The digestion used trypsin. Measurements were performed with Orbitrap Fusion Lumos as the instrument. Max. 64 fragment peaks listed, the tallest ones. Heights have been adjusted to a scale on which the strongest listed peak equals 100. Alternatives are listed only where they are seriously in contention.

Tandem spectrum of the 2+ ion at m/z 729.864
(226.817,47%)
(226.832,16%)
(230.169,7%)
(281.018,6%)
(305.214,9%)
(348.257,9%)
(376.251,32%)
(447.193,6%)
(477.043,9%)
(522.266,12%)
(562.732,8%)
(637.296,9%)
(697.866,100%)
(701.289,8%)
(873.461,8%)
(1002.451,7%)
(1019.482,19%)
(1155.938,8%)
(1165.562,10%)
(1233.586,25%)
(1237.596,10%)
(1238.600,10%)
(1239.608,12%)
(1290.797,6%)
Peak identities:
701.289 y5
376.251 b1 +[+304.2071]-A
873.461 b6
522.266 y4-CH4SO
637.296 y5-CH4SO
1019.482 y9-CH4SO
348.257 a1
697.866 precursor-CH4SO^2+
305.214 whole tag
Putative peptide: [+304.2071]-APGLDDM[+15.9949]TYR, highly likely, 90%
Modifications: a TMTpro tag on the N-terminus and oxidation on M7; Intensity explained: 52%; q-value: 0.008